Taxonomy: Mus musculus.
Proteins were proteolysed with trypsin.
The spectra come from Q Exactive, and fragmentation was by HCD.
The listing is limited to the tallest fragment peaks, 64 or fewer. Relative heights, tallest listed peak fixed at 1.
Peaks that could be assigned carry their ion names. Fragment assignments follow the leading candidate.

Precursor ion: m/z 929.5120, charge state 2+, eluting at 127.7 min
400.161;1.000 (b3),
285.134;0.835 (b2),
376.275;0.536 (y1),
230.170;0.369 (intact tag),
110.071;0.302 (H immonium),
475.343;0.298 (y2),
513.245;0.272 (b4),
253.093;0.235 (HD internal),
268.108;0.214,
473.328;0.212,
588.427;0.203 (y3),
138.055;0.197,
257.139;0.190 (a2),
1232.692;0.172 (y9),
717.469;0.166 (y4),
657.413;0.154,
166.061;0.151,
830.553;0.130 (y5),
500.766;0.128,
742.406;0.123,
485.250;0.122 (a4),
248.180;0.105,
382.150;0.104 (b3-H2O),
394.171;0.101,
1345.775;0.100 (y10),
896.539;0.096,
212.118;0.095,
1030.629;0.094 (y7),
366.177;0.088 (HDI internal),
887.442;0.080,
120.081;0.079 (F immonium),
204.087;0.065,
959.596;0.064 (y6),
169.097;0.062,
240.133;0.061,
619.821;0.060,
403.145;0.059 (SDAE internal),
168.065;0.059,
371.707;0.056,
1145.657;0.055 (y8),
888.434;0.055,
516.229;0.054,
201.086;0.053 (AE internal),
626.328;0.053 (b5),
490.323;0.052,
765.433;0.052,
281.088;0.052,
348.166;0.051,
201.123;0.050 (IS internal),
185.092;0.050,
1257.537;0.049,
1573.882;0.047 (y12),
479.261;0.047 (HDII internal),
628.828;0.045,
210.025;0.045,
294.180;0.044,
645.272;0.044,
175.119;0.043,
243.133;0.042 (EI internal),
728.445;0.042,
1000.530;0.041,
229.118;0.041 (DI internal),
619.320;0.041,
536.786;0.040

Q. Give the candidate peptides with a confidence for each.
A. FHDIISDAEIEIVK(tmt) (99%)

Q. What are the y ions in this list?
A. y1, y2, y3, y4, y5, y6, y7, y8, y9, y10 and y12.

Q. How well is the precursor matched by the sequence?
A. By calculation the m/z is 929.5116, which means an error of +0.4 ppm.

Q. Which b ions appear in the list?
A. b2, b3, b4 and b5.

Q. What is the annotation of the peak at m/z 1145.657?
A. The signal at m/z 1145.657 corresponds to y8, namely the last 8 residues (DAEIEIVK), charge 1+.